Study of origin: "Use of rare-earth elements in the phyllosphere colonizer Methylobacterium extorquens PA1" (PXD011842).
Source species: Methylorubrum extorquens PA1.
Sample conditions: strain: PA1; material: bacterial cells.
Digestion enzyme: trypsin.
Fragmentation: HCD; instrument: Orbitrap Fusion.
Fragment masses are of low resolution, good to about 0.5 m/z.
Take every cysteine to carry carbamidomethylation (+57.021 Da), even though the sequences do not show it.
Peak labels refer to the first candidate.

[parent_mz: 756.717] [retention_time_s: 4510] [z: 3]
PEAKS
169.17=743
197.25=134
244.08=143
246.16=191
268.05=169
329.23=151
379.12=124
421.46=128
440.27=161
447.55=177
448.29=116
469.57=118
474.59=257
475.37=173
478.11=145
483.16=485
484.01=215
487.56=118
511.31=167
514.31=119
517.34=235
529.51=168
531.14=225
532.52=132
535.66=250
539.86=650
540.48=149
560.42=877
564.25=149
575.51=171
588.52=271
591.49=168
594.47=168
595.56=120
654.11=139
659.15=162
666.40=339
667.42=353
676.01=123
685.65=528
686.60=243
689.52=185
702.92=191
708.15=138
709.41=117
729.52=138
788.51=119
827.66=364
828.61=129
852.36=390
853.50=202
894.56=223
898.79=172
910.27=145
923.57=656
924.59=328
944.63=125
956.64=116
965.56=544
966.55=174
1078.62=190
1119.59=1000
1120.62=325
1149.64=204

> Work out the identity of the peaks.
169.17: b2-NH3+
483.16: b11++
539.86: b12++
560.42: y9++
575.51: b13++
588.52: y4+
666.40: b8+
689.52: y5+
852.36: y6+
853.50: y6+ isotope
894.56: b10+
923.57: y7+
924.59: y7+ isotope
965.56: b11+
966.55: b11+ isotope
1078.62: b12+
1119.59: y9+
1120.62: y9+ isotope
1149.64: b13+

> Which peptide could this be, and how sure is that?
{"ANSGHAGAPMALAPVAYTLWNR": 0.99}

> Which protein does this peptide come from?
Transketolase (tkt, A0AAX3WE77), residues 34 to 55.

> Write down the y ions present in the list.
y4, y5, y6, y7 and y9.